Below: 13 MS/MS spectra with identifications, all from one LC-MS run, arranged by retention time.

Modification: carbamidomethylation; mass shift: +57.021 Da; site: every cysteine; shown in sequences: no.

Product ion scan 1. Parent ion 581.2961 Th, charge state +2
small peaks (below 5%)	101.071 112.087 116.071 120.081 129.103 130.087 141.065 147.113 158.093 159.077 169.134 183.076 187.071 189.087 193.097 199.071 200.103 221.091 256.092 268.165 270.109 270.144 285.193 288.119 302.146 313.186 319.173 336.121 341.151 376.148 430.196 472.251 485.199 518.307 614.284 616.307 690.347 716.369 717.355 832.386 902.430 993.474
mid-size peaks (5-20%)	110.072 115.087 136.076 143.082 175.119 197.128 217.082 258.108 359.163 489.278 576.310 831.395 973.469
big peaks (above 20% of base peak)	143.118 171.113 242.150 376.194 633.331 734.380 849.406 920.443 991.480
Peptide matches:
#1 AVAADTGSIGGSR (confidence 99%)
Modified residues: none
Residues the ladder does not order: A1-V2, G11-S12
Labelled peaks:
ion	m/z
Imm-R-NH3	112.09
int. AA-CO	115.09
int. TG-H2O	141.07
int. AA	143.08
a2	143.12
y1-NH3	158.09
int. TG	159.08
b2	171.11
y1	175.12
int. AD	187.07
int. DT-CO	189.09
int. DT-H2O	199.07
int. DT	217.08
b3	242.15
int. AAD	258.11
int. ADT-H2O	270.11
a4	285.19
int. ADT	288.12
y3-NH3	302.15
b4	313.19
y3	319.17
y4	376.19
y5-NH3	472.25
y5	489.28
y6	576.31
y7-NH3	616.31
y7	633.33
y8-H2O	716.37
y8-NH3	717.36
y8	734.38
y9-H2O	831.40
y9-NH3	832.39
y9	849.41
y10-H2O	902.43
y10	920.44
y11-H2O	973.47
y11	991.48

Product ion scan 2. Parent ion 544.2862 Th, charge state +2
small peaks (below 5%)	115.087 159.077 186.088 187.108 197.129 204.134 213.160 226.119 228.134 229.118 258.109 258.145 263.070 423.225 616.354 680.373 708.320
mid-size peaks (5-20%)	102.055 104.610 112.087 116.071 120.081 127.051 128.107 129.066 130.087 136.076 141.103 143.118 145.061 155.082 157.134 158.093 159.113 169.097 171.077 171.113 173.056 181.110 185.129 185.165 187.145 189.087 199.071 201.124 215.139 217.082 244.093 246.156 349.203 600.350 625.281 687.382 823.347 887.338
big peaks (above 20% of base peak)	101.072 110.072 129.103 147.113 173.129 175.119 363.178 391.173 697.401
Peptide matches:
#1 [-17.0265]-QAAHPPATVGR (confidence 90%)
Modified residues: cyclisation to pyroglutamate on the N-terminus
Residues the ladder does not order: Q1-H4, P6-G10
Labelled peaks:
ion	m/z
Imm-Q	101.07
Imm-H	110.07
Imm-R-NH3	112.09
a2	155.08
y1-NH3	158.09
y1	175.12
a3	226.12
int. TVG	258.15
y7^2	349.20
a4	363.18
b4	391.17
y6	600.35
y7-NH3	680.37
y7	697.40

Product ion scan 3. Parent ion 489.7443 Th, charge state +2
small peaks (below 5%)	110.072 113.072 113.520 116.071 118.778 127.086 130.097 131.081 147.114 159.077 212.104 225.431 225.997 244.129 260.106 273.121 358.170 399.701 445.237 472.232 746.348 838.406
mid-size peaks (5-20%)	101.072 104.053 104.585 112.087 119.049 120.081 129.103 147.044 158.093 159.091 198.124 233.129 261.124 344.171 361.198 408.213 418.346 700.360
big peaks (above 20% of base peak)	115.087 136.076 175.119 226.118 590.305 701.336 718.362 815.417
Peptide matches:
#1 YPQTQWR (confidence 99%)
Modified residues: none
Residues the ladder does not order: T4-Q5
Labelled peaks:
ion	m/z
Imm-Q	101.07
Imm-R-NH3	112.09
Imm-Y	136.08
y1-NH3	158.09
Imm-W	159.09
y1	175.12
int. PQ-CO	198.12
int. PQ	226.12
a2	233.13
b2	261.12
y2-NH3	344.17
int. QTQ	358.17
y2	361.20
y6-NH3^2	399.70
y6^2	408.21
y3-NH3	472.23
y4	590.31
y5-NH3	701.34
y5	718.36
y6	815.42

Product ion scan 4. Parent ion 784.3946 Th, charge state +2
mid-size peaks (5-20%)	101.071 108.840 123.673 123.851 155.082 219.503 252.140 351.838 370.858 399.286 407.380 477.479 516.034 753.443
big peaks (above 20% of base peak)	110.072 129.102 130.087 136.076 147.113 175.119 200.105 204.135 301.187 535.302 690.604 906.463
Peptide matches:
#1 QAALDYHAYPHPGK (confidence 90%)
Modified residues: none
Residues the ladder does not order: Q1-A2, A3-Y6, H7-Y9, P10-H11
Labelled peaks:
ion	m/z
a1	101.07
Imm-H	110.07
y1-H2O	129.10
y1-NH3	130.09
Imm-Y	136.08
y1	147.11
int. PG	155.08
b2	200.11
y2	204.14
y3	301.19
y5	535.30
y8	906.46

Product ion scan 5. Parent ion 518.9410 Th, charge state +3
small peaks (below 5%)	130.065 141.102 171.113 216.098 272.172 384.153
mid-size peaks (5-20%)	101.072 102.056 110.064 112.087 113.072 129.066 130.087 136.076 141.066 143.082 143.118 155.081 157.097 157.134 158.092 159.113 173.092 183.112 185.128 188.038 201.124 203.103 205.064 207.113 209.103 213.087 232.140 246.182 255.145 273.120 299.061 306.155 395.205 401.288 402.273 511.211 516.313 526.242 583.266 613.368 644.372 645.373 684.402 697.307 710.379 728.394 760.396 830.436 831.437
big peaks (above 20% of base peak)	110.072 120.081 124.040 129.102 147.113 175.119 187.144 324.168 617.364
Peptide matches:
#1 SVHAMGNLQTNGVVK (confidence 99%)
Modified residues: none
Residues the ladder does not order: S1-H3, L8-Q9, G12-V13
Labelled peaks:
ion	m/z
Imm-Q	101.07
Imm-H	110.07
y1-H2O	129.10
y1-NH3	130.09
y1	147.11
a2	159.11
y2	246.18
int. TNG	273.12
b3-H2O	306.16
b3	324.17
b4	395.21
y4	402.27
y5	516.31
b5	526.24
b6	583.27
y6	617.36
b7	697.31
y7-NH3	728.39

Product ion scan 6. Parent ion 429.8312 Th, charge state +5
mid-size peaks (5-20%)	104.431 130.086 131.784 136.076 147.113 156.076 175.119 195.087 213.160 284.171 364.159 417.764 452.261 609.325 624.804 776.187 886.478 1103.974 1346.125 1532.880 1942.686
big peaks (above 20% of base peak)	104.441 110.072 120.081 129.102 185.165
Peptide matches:
#1 VIVGYGHAPEHVSLFSPAHK (confidence 90%)
Modified residues: none
Residues the ladder does not order: V1-I2, V3-V12, S13-S16, P17-A18
Labelled peaks:
ion	m/z
Imm-H	110.07
Imm-F	120.08
y1-H2O	129.10
y1-NH3	130.09
Imm-Y	136.08
y1	147.11
a2	185.17
int. GH	195.09
b2	213.16
y2	284.17
int. PEH	364.16
y4	452.26
y8	886.48

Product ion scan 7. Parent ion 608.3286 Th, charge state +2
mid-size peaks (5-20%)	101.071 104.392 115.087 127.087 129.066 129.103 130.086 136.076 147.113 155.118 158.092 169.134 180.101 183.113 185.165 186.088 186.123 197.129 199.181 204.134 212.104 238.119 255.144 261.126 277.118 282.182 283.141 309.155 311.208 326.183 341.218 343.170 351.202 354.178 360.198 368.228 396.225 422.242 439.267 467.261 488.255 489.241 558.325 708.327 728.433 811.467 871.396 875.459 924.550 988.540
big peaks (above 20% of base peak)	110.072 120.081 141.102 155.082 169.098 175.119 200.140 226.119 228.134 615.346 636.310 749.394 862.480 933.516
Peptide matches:
#1 AGGPALLFENAR (confidence 99%)
Modified residues: none
Residues the ladder does not order: A1-G2, N10-A11
Labelled peaks:
ion	m/z
a2	101.07
Imm-F	120.08
b2	129.07
a3	158.09
y1	175.12
b3	186.09
int. GGP	212.10
int. GPA	226.12
a4	255.14
int. PAL	282.18
b4	283.14
a5	326.18
y3-NH3	343.17
b5	354.18
y3	360.20
a6	439.27
b6	467.26
y4	489.24
y5	636.31
y6	749.39
y7	862.48
y8	933.52
Probable co-eluting peptide: NILM[+15.9949]IGPTGVGK [z=2] - y1 147.11, y2 204.13, b2 228.13, b3 341.22, b4 488.26, y6 558.33, y7 615.35, y8 728.43

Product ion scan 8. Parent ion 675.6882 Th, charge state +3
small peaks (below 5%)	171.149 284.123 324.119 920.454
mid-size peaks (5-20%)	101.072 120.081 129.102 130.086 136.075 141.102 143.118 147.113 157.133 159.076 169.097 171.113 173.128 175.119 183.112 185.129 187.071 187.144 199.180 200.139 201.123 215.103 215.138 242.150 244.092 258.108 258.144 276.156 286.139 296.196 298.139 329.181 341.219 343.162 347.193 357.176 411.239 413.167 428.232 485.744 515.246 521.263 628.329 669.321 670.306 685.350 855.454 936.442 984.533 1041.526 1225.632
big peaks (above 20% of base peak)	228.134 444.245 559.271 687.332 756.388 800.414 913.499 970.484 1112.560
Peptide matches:
#1 KAEGEIGAVDAALLQDPAEK (confidence 99%)
Modified residues: none
Residues the ladder does not order: K1-A2, G4-E5
Labelled peaks:
ion	m/z
Imm-Q	101.07
y1-H2O	129.10
y1-NH3	130.09
int. PA-CO	141.10
int. IG-CO	143.12
y1	147.11
int. AL-CO	157.13
int. EG-CO	159.08
int. PA	169.10
int. IG	171.11
b2-NH3	183.11
int. AL	185.13
int. EG	187.07
b2	200.14
int. VD	215.10
int. GAV	228.13
int. LQ	242.15
int. QD	244.09
int. AEG	258.11
y2-H2O	258.14
y2	276.16
int. DPA	284.12
int. AVD	286.14
int. PAE	298.14
b3	329.18
int. IGAV	341.22
int. GAVD	343.16
y3	347.19
int. LQD	357.18
int. DPAE	413.17
b9^2	428.23
y4	444.25
b10^2	485.74
b5	515.25
b11^2	521.26
y5	559.27
b6	628.33
y6-H2O	669.32
y6-NH3	670.31
b7	685.35
y6	687.33
b8	756.39
y7	800.41
b9	855.45
y8	913.50
b10	970.48
y9	984.53
b11	1041.53
b12	1112.56
b13	1225.63

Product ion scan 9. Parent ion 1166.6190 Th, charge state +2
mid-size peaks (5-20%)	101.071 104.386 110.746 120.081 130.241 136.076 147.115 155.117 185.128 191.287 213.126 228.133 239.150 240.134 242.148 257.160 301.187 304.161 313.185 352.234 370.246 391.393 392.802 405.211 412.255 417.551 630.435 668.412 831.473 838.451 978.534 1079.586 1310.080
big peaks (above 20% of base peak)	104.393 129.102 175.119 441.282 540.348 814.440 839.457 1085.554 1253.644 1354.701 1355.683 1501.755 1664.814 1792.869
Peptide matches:
#1 KQLAVQYFTPAPSSPQALTER (confidence 99%)
Modified residues: none
Residues the ladder does not order: K1-Q2, P10-A11, P12-S14, P15-L18
Labelled peaks:
ion	m/z
Imm-Q	101.07
Imm-F	120.08
Imm-Y	136.08
y1	175.12
int. LA	185.13
int. VQ	228.13
b2-H2O	239.15
b2-NH3	240.13
int. QL	242.15
b2	257.16
y2	304.16
int. QLA	313.19
b3-H2O	352.23
b3	370.25
y3	405.21
int. QLAV	412.26
b4	441.28
b5	540.35
b6	668.41
y7	814.44
b7	831.47
b8	978.53
b9	1079.59
y10	1085.55
y12	1253.64
y13	1354.70
y14	1501.76
y15	1664.81
y16	1792.87

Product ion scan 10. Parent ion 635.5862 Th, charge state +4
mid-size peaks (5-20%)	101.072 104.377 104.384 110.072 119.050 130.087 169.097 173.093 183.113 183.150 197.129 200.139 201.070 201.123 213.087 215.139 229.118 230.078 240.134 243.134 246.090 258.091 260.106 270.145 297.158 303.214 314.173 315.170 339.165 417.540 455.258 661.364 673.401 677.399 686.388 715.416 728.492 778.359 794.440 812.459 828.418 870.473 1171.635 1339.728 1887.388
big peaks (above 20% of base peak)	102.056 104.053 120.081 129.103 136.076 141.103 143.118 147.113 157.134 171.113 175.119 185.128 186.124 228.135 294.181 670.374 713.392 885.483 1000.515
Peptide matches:
#1 GLGSMVALELNDPATGKPDAEAVKR (confidence 90%)
Modified residues: none
Residues the ladder does not order: G1-L2, M5-D12, P13-A14, T15-K17, P18-D19, A20-V23
Labelled peaks:
ion	m/z
Imm-E	102.06
Imm-M	104.05
a2	143.12
b2	171.11
y1	175.12
a3	200.14
b3	228.14
int. PAT	270.15
b4-H2O	297.16
y2	303.21
int. ALE	314.17
b4	315.17
y13-H2O^2	661.36
y13^2	670.37
y6	673.40
y8	885.48
y11	1171.64
y13	1339.73

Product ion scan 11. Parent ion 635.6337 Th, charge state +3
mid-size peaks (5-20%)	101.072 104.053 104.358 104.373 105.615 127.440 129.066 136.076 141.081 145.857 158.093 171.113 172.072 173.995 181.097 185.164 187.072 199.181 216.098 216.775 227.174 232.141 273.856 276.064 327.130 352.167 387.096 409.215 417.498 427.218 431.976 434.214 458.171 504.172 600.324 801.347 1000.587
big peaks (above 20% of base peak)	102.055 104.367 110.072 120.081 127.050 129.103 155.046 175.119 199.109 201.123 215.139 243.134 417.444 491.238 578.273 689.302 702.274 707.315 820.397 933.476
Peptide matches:
#1 GNPTVECDVLLESGAMGR (confidence 99%)
Modified residues: only the fixed ones
Residues the ladder does not order: G1-N2, P3-V9, A15-M16
Labelled peaks:
ion	m/z
Imm-E	102.06
Imm-M	104.05
b2-NH3	155.05
y1-NH3	158.09
b2	172.07
y1	175.12
int. SGA	216.10
y2	232.14
b4-H2O	352.17
int. PTVE	427.22
y4	434.21
y5	491.24
int. VECD	504.17
y6	578.27
y7-H2O	689.30
int. PTVECD	702.27
y7	707.32
y8	820.40
y9	933.48

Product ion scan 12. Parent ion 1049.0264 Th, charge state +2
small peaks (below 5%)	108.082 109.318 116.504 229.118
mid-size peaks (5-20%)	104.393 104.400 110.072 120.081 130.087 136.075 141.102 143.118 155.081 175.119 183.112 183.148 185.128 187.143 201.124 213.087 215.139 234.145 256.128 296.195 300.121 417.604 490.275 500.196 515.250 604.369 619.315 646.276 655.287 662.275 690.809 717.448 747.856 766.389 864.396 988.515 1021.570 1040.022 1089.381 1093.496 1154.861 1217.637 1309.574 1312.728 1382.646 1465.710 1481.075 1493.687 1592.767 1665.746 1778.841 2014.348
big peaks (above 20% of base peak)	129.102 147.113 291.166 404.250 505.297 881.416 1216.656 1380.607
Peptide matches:
#1 RYAVEFDPDSEAIVTIGSK (confidence 99%)
Modified residues: none
Residues the ladder does not order: R1-V4, P8-D9, S10-E11
Labelled peaks:
ion	m/z
Imm-F	120.08
y1-H2O	129.10
y1-NH3	130.09
Imm-Y	136.08
y1	147.11
int. VT-H2O	183.11
int. AI	185.13
int. TI-CO	187.14
int. VT	201.12
int. DP	213.09
int. TI	215.14
int. VE	229.12
y2	234.15
y3	291.17
int. PDS	300.12
y4	404.25
b4	490.28
int. PDSEA	500.20
y5	505.30
y6	604.37
b5	619.32
b11-H2O^2	646.28
b11^2	655.29
b12^2	690.81
y7	717.45
b6	766.39
b7-NH3	864.40
b7	881.42
parent-H2O^2	1040.02
b9	1093.50
y12	1216.66
b11	1309.57
b12	1380.61
b13	1493.69
b14	1592.77

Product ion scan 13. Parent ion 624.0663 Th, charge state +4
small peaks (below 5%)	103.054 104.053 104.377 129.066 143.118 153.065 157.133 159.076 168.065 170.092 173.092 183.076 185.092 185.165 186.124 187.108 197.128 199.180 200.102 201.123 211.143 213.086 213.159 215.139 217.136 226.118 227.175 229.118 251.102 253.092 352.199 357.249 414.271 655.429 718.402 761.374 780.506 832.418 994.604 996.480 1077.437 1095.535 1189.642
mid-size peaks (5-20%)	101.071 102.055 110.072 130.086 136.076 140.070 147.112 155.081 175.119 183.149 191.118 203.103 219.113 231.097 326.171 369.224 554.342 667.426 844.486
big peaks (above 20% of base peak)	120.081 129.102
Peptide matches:
#1 FATETEILDHFGCKPGYLGPIK (confidence 90%)
Modified residues: only the fixed ones
Residues the ladder does not order: F1-A2, T3-F11, G12-K14, P15-L18, P20-I21
Labelled peaks:
ion	m/z
Imm-E	102.06
Imm-H	110.07
Imm-F	120.08
y1-H2O	129.10
y1-NH3	130.09
Imm-Y	136.08
y1	147.11
int. PG	155.08
int. AT	173.09
int. PI-CO	183.15
a2	191.12
int. IL-CO	199.18
int. LD-CO	201.12
int. TE-CO	203.10
int. PI	211.14
int. TE-H2O	213.09
b2	219.11
int. IL	227.18
int. LD	229.12
int. TE	231.10
int. DH	253.09
y3	357.25
y4	414.27
y8	844.49
y11	1189.64

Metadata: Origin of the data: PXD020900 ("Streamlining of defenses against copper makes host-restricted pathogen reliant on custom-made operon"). Material from Bordetella bronchiseptica was analysed. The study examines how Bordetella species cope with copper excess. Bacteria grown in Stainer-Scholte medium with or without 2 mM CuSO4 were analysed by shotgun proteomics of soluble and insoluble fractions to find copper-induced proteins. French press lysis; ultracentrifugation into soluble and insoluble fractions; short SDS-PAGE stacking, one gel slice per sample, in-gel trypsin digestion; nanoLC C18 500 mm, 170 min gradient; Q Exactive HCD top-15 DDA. Digestion enzyme: trypsin. Instrument for these spectra: Q Exactive.